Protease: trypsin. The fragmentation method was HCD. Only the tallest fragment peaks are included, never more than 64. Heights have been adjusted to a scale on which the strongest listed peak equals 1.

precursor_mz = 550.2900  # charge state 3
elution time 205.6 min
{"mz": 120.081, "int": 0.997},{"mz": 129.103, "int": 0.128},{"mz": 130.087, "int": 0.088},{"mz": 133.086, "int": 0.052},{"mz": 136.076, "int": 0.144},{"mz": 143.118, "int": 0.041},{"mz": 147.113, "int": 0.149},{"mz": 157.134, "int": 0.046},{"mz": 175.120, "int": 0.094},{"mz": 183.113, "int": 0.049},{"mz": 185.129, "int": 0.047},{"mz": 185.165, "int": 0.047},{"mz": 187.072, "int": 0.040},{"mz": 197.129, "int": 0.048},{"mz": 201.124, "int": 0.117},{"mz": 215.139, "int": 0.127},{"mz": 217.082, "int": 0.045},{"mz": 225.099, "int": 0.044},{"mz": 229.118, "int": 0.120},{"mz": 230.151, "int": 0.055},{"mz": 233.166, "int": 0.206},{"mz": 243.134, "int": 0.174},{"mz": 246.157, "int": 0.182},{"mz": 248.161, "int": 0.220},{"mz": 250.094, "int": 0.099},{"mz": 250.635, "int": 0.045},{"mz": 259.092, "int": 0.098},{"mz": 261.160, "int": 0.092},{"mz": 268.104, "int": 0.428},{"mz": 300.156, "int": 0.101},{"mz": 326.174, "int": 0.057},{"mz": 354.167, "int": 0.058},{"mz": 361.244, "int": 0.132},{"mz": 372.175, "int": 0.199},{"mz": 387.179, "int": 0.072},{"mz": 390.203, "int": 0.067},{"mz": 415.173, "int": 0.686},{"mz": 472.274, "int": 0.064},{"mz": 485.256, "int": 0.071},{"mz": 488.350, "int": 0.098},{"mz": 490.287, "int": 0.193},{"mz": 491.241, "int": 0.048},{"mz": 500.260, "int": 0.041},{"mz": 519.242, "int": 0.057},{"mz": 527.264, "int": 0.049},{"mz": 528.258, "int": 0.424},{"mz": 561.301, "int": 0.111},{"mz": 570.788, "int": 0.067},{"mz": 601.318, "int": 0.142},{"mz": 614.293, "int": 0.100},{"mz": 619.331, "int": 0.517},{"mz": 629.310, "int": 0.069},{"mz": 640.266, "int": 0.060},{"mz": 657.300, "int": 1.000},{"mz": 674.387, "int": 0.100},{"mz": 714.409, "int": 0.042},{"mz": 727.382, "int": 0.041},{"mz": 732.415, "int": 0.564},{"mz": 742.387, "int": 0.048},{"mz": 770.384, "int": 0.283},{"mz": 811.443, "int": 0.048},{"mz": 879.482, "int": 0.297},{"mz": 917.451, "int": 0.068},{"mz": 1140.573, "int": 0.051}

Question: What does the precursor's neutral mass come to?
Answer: M = (m/z − 1.00728) × 3 = 1647.848 Da.

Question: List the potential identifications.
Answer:
1. [Carbamyl]-SHFIEIFLEELTK (99%)

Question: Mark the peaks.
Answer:
120.081,immonium F
129.103,y1-H2O
130.087,y1-NH3
147.113,y1
197.129,int(LT-H2O)
215.139,int(LT)
230.151,y2-H2O
233.166,int(FI-CO)
243.134,int(IE)
248.161,y2
250.094,b2-H2O
259.092,int(EE)
261.160,int(FI)
268.104,b2
354.167,int(LEE-H2O)
361.244,y3
372.175,int(LEE)
387.179,a3
390.203,int(FIE)
415.173,b3
472.274,y4-H2O
490.287,y4
500.260,a4
519.242,int(FLEE)
527.264,int(HFIE)
528.258,b4
601.318,y5-H2O
619.331,y5
657.300,b5
714.409,y6-H2O
732.415,y6
742.387,a6
770.384,b6
879.482,y7
917.451,b7

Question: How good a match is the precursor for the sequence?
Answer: The theoretical value, m/z 550.2909, yields a relative error of -1.6 ppm.

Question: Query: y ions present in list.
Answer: y1, y2, y3, y4, y5, y6 and y7.